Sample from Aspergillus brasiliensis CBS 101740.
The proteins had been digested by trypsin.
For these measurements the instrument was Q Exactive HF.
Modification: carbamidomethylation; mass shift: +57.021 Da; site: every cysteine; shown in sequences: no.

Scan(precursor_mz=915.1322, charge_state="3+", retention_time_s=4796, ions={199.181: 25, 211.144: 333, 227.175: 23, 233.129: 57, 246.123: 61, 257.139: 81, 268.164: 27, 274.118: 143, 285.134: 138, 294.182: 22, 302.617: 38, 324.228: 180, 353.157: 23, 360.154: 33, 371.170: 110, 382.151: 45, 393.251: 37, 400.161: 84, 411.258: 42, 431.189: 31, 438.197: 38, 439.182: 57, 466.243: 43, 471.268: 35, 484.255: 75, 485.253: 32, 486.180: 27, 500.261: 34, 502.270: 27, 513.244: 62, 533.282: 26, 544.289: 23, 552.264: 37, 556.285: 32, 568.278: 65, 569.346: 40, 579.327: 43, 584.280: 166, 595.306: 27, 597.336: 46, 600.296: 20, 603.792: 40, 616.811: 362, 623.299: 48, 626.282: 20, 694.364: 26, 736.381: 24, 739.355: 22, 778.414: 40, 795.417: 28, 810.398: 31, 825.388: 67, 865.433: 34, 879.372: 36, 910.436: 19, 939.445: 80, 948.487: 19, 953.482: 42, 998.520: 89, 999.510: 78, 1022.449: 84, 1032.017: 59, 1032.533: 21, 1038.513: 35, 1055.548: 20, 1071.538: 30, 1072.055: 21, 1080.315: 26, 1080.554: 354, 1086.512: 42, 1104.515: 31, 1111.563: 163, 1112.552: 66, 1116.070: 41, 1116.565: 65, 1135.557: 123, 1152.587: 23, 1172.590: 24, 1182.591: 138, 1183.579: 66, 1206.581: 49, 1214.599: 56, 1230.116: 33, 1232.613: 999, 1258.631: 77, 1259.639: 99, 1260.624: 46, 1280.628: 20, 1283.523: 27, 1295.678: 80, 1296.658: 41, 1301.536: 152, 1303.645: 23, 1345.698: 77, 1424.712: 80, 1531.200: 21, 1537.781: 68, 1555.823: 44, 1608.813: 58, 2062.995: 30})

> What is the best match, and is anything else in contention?
HFDIAPPDELALELAGTKYENMLR (confidence 99%)

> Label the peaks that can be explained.
533.28,y4
825.39,y6
953.48,y7
1111.56,y9
556.29,y9^2+
1182.59,y10
1295.68,y11
1424.71,y12
1537.78,y13
1608.81,y14
1032.02,y18^2+
1080.55,y19^2+
1116.07,y20^2+
1230.12,y22^2+
1303.65,y23^2+
285.13,b2
400.16,b3
513.24,b4
584.28,b5
1022.45,b9
1135.56,b10
568.28,b10^2+
1206.58,b11
603.79,b11^2+
1071.54,y19-H2O^2+
1072.06,y19-NH3^2+
382.15,b3-H2O
438.20,b8-H2O^2+
1032.53,b19-H2O^2+
257.14,a2
485.25,a4
439.18,internal-PPDE
552.26,internal-PPDEL
623.30,internal-PPDELA
1116.57,y20^2+ isotope
Apparently also in the isolation window: SWPILPPQDTSLAEFK, charge 2, m/z 914.98; its peaks: b2 274.12, y2 294.18, b3 371.17, b4 484.26, b5 597.34, y7 795.42, y9 1038.51, y11 1232.61, y12 1345.70, y14 1555.82